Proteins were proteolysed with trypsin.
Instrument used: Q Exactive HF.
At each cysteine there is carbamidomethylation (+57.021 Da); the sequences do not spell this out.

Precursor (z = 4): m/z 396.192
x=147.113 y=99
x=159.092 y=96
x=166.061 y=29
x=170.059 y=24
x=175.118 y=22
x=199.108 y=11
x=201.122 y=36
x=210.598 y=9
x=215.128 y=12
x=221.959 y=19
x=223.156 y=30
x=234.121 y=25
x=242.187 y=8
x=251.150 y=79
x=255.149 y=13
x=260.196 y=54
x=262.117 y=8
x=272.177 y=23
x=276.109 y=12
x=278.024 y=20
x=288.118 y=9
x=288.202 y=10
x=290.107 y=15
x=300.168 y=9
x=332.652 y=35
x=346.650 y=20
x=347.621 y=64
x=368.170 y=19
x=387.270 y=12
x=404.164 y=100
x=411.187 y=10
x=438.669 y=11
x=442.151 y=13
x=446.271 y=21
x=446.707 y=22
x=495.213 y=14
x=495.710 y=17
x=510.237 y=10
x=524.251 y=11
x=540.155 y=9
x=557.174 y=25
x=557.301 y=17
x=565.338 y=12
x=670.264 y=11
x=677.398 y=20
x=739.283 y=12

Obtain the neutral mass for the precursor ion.
1580.739 Da, from (m/z − 1.00728) × 4.

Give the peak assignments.
147.113 [y1 +K] | 260.196 [y2 +L] | 446.271 [y3 +W] | 251.150 [b2 +LH] | 346.650 [b6²⁺] | 404.164 [b7²⁺ +D] | 242.187 [y2-H2O] | 215.128 [y3-NH3²⁺] | 557.301 [y4-H2O] | 495.213 [b9-H2O²⁺] | 223.156 [a2] | 201.122 [LS internal] | 272.177 [WL-CO internal] | 300.168 [WL internal] | 442.151 [HCSG internal] | 159.092 [imm W] | 495.710 [b9-H2O²⁺ isotope]

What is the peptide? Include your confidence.
- LHCSGHDLSEWLK (very strong)

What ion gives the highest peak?
m/z 404.164 is due to b7²⁺, that is, the first 7 residues (LHCSGHD), charge 2+.

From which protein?
Sperm acrosome-associated protein 5 (SPACA5, Q96QH8), residues 133 to 145.